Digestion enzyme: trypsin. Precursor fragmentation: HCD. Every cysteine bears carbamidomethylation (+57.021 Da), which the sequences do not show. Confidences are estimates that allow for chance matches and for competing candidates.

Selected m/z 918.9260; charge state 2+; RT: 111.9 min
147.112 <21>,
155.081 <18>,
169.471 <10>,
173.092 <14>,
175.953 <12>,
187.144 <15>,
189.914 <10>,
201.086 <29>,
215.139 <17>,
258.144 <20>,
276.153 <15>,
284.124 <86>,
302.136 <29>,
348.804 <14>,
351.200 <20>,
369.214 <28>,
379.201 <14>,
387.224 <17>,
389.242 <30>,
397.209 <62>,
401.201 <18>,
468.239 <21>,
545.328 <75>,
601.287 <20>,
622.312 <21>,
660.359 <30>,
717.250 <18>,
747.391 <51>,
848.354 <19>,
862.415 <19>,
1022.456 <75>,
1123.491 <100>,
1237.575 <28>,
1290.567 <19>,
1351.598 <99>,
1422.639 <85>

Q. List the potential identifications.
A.
* EATLADLTCDSDGVIEK (0.99)

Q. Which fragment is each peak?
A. 147.112: y1; 173.092: a2; 187.144: TL-CO internal; 201.086: b2; 215.139: TL internal; 258.144: y2-H2O; 276.153: y2; 284.124: b3-H2O; 302.136: b3; 389.242: y3; 397.209: b4-H2O; 401.201: TLAD internal; 468.239: b5-H2O; 545.328: y5; 601.287: b6; 660.359: y6; 747.391: y7; 862.415: y8; 1022.456: y9; 1123.491: y10; 1351.598: y12; 1422.639: y13

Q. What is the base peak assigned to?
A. That peak, m/z 1123.491, is y10: the last 10 residues (TCDSDGVIEK), charge 1+.

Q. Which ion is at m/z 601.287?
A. m/z 601.287 is b6: the first 6 residues (EATLAD), charge 1+.

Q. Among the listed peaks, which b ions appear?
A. b2, b3 and b6.

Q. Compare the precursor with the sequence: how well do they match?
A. Calculation gives m/z 918.9302, hence an error of -4.6 ppm.